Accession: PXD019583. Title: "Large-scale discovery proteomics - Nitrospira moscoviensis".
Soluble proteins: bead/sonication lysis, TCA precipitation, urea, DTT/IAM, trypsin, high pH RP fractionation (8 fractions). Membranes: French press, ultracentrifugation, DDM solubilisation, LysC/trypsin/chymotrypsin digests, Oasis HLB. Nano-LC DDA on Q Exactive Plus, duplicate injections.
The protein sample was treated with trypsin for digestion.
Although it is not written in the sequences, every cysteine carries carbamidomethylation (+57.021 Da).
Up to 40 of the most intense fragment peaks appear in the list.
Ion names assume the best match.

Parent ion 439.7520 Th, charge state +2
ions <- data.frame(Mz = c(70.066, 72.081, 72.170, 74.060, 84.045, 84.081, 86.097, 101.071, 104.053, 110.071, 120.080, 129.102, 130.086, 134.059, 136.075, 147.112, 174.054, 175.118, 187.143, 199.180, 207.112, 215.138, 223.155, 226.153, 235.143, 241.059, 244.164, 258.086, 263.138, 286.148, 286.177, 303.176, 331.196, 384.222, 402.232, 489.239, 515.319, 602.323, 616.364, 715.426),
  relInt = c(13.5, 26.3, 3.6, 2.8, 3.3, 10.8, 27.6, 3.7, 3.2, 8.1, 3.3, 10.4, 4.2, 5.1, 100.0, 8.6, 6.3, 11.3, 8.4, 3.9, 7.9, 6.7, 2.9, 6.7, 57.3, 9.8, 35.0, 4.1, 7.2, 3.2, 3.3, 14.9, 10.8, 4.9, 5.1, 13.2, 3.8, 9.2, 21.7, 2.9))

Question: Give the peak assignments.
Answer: {"136.075": "imm(Y)", "235.143": "a2", "244.164": "y2", "86.097": "imm(L/I)", "72.081": "imm(V)", "616.364": "y6", "70.066": "imm(P)", "84.081": "imm(K-17)", "331.196": "y3", "129.102": "y1-18", "147.112": "y1", "187.143": "int(TL-28)", "263.138": "b2", "215.138": "int(TL)", "226.153": "y2-18", "402.232": "y4", "384.222": "y4-18", "130.086": "y1-17", "515.319": "y5", "286.177": "int(TLA)", "715.426": "y7", "74.060": "imm(T)"}

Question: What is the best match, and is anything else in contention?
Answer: {"YVTLASPK": "99%"}

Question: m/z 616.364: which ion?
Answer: m/z 616.364 is identified as y6, representing the last 6 residues (TLASPK), charge 1+.

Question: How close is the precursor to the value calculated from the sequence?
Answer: The mass error is -1.7 ppm, as the calculated m/z is 439.7527.

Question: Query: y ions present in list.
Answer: y1, y2, y3, y4, y5, y6 and y7.

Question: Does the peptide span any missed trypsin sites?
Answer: Missed cleavages: none.